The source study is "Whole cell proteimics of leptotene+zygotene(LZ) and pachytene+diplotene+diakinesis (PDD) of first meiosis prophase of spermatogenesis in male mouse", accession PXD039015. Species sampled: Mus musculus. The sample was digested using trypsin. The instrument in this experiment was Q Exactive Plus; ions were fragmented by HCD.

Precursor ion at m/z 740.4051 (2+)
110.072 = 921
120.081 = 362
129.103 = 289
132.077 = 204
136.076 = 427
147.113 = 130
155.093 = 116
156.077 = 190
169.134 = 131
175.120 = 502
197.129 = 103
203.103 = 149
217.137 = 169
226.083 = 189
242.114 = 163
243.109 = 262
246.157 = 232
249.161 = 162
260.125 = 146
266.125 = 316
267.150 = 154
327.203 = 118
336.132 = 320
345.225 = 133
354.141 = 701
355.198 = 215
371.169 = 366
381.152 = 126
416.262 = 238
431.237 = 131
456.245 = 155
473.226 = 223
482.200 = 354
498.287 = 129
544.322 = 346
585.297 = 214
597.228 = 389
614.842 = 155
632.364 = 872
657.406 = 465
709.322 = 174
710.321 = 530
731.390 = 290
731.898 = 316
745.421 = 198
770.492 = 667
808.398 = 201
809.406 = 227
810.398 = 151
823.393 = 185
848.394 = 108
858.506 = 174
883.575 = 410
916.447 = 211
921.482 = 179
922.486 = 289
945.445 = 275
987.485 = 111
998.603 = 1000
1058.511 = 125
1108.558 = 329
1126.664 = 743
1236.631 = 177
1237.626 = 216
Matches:
1) TDHQDILLQAVAR, 0.99
PTMs: none
Mass error: +7.8 ppm
Share of listed intensity explained: 52%
Backbone bonds with an ion: 11 of 12
From protein: Predicted gene 45194 (Gm45194, A0A140LJG2)
Protein positions: 65-77
Protein's organism: Mus musculus
Observed mass: 1478.796 Da
Explained peaks: [(110.072, "imm(H)"), (175.120, "y1"), (246.157, "y2"), (266.125, "HQ internal"), (336.132, "b3-H2O"), (345.225, "y3"), (354.141, "b3"), (381.152, "DHQ internal"), (416.262, "y4"), (482.200, "b4"), (544.322, "y5"), (597.228, "b5"), (632.364, "y11 2+"), (657.406, "y6"), (731.390, "p-H2O 2+"), (731.898, "p-H2O 2+ isotope"), (770.492, "y7"), (823.393, "b7"), (883.575, "y8"), (998.603, "y9"), (1126.664, "y10")]